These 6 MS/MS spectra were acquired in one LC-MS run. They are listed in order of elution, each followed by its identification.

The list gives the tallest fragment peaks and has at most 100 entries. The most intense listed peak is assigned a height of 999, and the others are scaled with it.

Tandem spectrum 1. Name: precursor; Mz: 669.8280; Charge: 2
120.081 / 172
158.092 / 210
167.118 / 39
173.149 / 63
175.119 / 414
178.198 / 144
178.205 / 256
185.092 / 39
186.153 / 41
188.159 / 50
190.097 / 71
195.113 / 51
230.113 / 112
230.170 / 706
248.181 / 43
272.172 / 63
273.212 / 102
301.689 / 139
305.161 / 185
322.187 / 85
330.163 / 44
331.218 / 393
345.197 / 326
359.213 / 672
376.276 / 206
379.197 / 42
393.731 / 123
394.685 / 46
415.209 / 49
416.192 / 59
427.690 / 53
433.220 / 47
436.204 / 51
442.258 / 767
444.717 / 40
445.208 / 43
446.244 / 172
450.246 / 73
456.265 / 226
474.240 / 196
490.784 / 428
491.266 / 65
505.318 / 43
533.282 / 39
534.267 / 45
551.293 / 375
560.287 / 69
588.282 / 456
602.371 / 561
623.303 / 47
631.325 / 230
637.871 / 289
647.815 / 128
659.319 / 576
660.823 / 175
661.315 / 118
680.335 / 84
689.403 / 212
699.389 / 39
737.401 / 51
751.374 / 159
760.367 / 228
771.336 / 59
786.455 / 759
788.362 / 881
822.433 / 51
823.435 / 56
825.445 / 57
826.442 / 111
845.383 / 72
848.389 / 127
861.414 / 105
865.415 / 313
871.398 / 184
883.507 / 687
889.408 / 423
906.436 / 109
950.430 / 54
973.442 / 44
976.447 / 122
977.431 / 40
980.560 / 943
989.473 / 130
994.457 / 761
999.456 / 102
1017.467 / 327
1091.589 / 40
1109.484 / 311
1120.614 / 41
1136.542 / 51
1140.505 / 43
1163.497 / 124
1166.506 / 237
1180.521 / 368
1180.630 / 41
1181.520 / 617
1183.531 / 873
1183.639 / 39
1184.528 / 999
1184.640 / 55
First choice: [TMT6plex]-DENAETQFR (secure)
Matched intensity: 41%
Backbone bonds with an ion: 8 of 8
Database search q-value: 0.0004
Order taken from the database: none
Assigned peaks: 120.081: immonium F, 158.092: y_1-NH3, 175.119: y_1, 230.170: tag ion, 305.161: y_2-NH3, 322.187: y_2, 345.197: b_1, 446.244: a_2, 450.246: y_3, 474.240: b_2, 533.282: y_4-H2O, 534.267: y_4-NH3, 551.293: y_4, 560.287: a_3, 588.282: b_3, 631.325: a_4, 659.319: b_4, 660.823: prec-H2O 2+, 661.315: prec-NH3 2+, 680.335: y_5, 751.374: y_6, 760.367: a_5, 771.336: b_5-NH3, 788.362: b_5, 848.389: y_7-NH3, 861.414: a_6, 865.415: y_7, 871.398: b_6-H2O, 889.408: b_6, 976.447: y_8-H2O, 977.431: y_8-NH3, 989.473: a_7, 994.457: y_8, 999.456: b_7-H2O, 1017.467: b_7
Likely co-fragmented peptide: [TMT6plex]-EPPPSPEK[TMT6plex] [z=2] - 376.276: y_1, 456.265: b_2, 505.318: y_2, 602.371: y_3, 689.403: y_4, 737.401: b_5, 786.455: y_5, 883.507: y_6, 980.560: y_7

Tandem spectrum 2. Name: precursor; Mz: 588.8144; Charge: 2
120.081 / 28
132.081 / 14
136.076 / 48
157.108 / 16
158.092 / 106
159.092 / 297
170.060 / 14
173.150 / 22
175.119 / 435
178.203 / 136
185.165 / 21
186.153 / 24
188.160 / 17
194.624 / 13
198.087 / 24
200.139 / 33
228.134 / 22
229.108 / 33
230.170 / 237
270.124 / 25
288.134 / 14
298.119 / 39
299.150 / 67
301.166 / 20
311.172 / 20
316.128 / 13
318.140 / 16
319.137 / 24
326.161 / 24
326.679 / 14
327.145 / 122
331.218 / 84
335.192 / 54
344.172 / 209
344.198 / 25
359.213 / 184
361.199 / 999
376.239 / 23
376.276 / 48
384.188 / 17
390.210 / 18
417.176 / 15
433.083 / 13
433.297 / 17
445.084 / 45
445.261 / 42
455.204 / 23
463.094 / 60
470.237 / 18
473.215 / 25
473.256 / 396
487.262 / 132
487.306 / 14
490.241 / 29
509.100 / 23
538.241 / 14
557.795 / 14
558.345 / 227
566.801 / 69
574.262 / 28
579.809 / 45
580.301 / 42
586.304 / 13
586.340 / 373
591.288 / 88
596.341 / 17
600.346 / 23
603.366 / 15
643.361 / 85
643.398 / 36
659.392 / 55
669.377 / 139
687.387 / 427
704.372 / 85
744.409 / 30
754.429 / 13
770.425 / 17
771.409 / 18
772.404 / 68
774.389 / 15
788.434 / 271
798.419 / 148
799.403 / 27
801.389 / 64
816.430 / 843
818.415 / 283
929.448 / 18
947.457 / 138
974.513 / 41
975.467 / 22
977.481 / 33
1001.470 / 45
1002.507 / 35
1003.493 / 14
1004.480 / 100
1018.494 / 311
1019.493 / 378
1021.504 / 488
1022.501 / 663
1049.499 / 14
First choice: [TMT6plex]-ENITEWR (secure)
Matched intensity: 62%
Backbone bonds with an ion: 6 of 6
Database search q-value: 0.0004
Order taken from the database: none
Assigned peaks: 157.108: y_1-H2O, 158.092: y_1-NH3, 159.092: immonium W, 175.119: y_1, 200.139: internal NI-CO, 228.134: internal NI, 230.170: tag ion, 288.134: internal EW-CO, 298.119: internal EW-H2O, 316.128: internal EW, 331.218: a_1, 344.172: y_2-NH3, 359.213: b_1, 361.199: y_2, 417.176: internal TEW, 445.261: a_2, 473.215: y_3-NH3, 473.256: b_2, 490.241: y_3, 558.345: a_3, 574.262: y_4-NH3, 579.809: prec-H2O 2+, 580.301: prec-NH3 2+, 586.340: b_3, 591.288: y_4, 659.392: a_4, 669.377: b_4-H2O, 687.387: b_4, 704.372: y_5, 788.434: a_5, 798.419: b_5-H2O, 799.403: b_5-NH3, 801.389: y_6-NH3, 816.430: b_5, 818.415: y_6, 974.513: a_6, 1002.507: b_6

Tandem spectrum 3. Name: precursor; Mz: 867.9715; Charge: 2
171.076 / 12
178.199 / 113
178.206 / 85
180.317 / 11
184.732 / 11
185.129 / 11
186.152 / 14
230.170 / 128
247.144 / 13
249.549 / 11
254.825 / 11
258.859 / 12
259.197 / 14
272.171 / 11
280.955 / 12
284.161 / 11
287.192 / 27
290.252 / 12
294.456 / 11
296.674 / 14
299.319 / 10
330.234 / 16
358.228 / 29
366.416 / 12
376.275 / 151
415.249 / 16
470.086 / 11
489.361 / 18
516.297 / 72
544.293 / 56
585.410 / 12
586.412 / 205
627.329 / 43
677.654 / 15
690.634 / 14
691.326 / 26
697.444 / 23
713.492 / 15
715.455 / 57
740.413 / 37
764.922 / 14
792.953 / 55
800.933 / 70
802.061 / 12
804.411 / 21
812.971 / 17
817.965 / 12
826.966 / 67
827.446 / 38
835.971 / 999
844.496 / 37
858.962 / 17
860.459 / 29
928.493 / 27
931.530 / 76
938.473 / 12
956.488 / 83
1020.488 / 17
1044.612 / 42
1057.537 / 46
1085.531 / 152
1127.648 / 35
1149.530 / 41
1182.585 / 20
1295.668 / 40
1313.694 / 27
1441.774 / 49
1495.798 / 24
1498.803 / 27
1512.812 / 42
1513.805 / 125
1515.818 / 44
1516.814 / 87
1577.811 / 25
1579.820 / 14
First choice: [TMT6plex]-GAGEM[Oxidation]LSEEPLK[TMT6plex] (secure)
Matched intensity: 66%
Backbone bonds with an ion: 11 of 11
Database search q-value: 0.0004
Order taken from the database: none
Assigned peaks: 230.170: tag ion, 259.197: a_1, 287.192: b_1, 330.234: a_2, 358.228: b_2, 376.275: y_1, 415.249: b_3, 489.361: y_2, 516.297: a_4, 544.293: b_4, 586.412: y_3, 627.329: b_5-CH4SO, 691.326: b_5, 697.444: y_4-H2O, 715.455: y_4, 740.413: b_6-CH4SO, 804.411: b_6, 827.446: b_7-CH4SO, 835.971: prec-CH4SO 2+, 844.496: y_5, 858.962: prec-H2O 2+, 931.530: y_6, 956.488: b_8-CH4SO, 1020.488: b_8, 1044.612: y_7, 1085.531: b_9-CH4SO, 1127.648: y_8-CH4SO, 1149.530: b_9, 1182.585: b_10-CH4SO, 1295.668: b_11-CH4SO

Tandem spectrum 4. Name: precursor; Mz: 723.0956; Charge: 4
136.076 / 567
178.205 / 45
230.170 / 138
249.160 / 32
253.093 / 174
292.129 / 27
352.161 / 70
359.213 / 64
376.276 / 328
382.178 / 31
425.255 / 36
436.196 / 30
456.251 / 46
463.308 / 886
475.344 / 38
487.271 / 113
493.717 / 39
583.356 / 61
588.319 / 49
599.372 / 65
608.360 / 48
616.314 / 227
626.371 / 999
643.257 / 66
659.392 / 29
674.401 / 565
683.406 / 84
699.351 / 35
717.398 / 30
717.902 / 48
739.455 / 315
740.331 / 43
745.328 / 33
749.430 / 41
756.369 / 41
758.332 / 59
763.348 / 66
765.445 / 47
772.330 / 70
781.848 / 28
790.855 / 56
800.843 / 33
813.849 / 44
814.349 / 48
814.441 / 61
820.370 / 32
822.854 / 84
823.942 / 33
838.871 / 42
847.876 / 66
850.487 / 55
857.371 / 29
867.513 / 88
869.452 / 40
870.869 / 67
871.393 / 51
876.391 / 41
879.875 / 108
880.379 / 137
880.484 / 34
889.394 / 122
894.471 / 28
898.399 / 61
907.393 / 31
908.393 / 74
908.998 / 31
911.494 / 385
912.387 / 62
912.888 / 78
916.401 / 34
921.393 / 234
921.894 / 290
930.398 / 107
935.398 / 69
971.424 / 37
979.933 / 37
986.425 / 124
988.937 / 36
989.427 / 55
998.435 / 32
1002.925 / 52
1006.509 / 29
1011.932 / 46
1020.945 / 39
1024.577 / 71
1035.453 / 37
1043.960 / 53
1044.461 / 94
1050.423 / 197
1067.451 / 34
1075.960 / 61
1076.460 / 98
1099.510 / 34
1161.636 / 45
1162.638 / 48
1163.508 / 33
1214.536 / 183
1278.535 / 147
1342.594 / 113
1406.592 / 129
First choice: [TMT6plex]-EQEM[Oxidation]GDDLDQHTNTYQIYSK[TMT6plex] (secure)
Matched intensity: 65%
Backbone bonds with an ion: 19 of 19
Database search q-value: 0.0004
Order taken from the database: none
Assigned peaks: 136.076: immonium Y, 230.170: tag ion, 292.129: internal YQ, 359.213: b_1, 376.276: y_1, 425.255: y_5-H2O 2+, 463.308: y_2, 487.271: b_2, 588.319: a_3, 608.360: y_3-H2O, 616.314: b_3, 626.371: y_3, 699.351: b_4-CH4SO, 739.455: y_4, 756.369: b_5-CH4SO, 763.348: b_4, 772.330: b_11 2+, 813.849: b_12-H2O 2+, 814.349: b_12-H2O 2+ isotope, 820.370: b_5, 822.854: b_12 2+, 850.487: y_5-NH3, 867.513: y_5, 870.869: b_13-H2O 2+, 871.393: b_6-CH4SO, 879.875: b_13 2+, 880.379: b_13 2+ isotope, 921.393: b_14-H2O 2+, 921.894: b_14-NH3 2+, 930.398: b_14 2+, 935.398: b_6, 986.425: b_7-CH4SO, 1002.925: b_15-H2O 2+, 1011.932: b_15 2+, 1050.423: b_7, 1067.451: b_16-NH3 2+, 1075.960: b_16 2+, 1076.460: b_16 2+ isotope, 1099.510: b_8-CH4SO, 1163.508: b_8, 1214.536: b_9-CH4SO, 1278.535: b_9, 1342.594: b_10-CH4SO, 1406.592: b_10

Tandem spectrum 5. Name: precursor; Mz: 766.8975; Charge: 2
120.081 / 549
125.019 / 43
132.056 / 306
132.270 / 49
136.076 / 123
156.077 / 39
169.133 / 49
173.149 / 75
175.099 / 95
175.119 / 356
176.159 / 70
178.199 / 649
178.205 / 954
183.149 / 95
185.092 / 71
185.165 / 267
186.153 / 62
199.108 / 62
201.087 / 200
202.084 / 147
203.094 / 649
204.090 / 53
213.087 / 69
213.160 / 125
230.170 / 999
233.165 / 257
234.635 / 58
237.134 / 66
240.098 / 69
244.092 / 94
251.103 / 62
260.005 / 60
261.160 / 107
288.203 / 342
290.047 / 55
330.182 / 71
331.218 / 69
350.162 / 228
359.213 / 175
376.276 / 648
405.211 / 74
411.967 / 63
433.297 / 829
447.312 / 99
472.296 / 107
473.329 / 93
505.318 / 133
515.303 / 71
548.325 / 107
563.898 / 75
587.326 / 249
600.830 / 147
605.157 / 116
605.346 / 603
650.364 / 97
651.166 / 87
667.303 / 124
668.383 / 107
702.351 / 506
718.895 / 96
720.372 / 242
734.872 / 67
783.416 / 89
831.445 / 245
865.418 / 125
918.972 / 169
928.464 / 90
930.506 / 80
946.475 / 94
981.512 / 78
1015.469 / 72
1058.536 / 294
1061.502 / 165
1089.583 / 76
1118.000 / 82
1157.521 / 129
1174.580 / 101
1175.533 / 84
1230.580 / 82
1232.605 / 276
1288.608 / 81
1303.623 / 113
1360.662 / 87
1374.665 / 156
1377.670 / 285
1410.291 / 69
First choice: [TMT6plex]-ELDDYYEK[TMT6plex] (secure)
Matched intensity: 26%
Backbone bonds with an ion: 7 of 7
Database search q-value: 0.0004
Order taken from the database: none
Assigned peaks: 136.076: immonium Y, 230.170: tag ion, 331.218: a_1, 359.213: b_1, 376.276: y_1, 472.296: b_2, 505.318: y_2, 587.326: b_3, 650.364: y_3-H2O, 668.383: y_3, 702.351: b_4, 831.445: y_4, 865.418: b_5, 928.464: y_5-H2O, 946.475: y_5, 1061.502: y_6, 1157.521: b_7, 1174.580: y_7

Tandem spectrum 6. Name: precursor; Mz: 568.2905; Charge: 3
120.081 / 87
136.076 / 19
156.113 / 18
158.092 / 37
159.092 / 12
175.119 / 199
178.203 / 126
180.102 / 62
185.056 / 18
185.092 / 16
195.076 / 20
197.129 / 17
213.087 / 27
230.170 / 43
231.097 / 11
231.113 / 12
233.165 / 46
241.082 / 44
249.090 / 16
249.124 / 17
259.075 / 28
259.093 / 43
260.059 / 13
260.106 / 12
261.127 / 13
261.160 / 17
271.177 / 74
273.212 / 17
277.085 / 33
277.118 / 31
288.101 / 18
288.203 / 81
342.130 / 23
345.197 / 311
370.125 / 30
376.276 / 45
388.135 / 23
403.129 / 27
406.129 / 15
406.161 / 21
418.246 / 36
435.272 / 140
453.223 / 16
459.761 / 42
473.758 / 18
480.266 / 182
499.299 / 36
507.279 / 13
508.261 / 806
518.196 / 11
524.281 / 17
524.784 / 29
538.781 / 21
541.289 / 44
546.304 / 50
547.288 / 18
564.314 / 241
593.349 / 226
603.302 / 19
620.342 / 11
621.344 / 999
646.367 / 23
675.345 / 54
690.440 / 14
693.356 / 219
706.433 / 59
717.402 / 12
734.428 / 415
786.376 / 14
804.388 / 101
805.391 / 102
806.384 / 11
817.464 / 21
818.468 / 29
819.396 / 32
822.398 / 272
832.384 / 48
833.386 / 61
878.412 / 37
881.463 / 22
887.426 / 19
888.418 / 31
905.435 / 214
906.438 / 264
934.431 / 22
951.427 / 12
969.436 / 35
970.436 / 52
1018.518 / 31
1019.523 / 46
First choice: [TMT6plex]-DYLLM[Oxidation]EEEFIR (secure)
Matched intensity: 79%
Backbone bonds with an ion: 10 of 10
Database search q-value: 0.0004
Order taken from the database: none
Assigned peaks: 120.081: immonium F, 136.076: immonium Y, 158.092: y_1-NH3, 175.119: y_1, 230.170: tag ion, 231.097: internal EE-CO, 233.165: internal FI-CO, 241.082: internal EE-H2O, 249.090: internal M[Oxidation]E-CO, 249.124: internal EF-CO, 259.075: internal M[Oxidation]E-H2O, 259.093: internal EE, 261.127: internal LM[Oxidation], 261.160: internal FI, 271.177: y_2-NH3, 277.085: internal M[Oxidation]E, 277.118: internal EF, 288.203: y_2, 345.197: b_1, 370.125: internal EEE-H2O, 388.135: internal EEE, 406.129: internal M[Oxidation]EE, 406.161: internal EEF, 418.246: y_3-NH3, 435.272: y_3, 480.266: a_2, 508.261: b_2, 546.304: y_4-H2O, 547.288: y_4-NH3, 564.314: y_4, 593.349: a_3, 621.344: b_3, 675.345: y_5-H2O, 693.356: y_5, 706.433: a_4, 734.428: b_4, 804.388: y_6-H2O, 805.391: y_6-H2O isotope, 817.464: b_5-CH4SO, 822.398: y_6, 881.463: b_5, 905.435: y_7-CH4SO, 951.427: y_7-H2O, 969.436: y_7, 1018.518: y_8-CH4SO

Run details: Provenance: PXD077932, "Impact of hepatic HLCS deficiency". The specimen is from Mus musculus. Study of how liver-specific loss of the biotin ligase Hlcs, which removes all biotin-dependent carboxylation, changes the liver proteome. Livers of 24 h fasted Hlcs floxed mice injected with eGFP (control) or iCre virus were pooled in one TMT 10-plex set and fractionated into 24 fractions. Experimental condition: run type: fraction series; material: liver; genotype: Hlcs floxed; time: 24 h fasted; tmt mix: eGFP-injected control and iCre-injected Hlcs liver knockout; fraction: 20. The protease here was trypsin. Fragmentation was carried out by HCD, with Orbitrap Fusion Lumos as the instrument.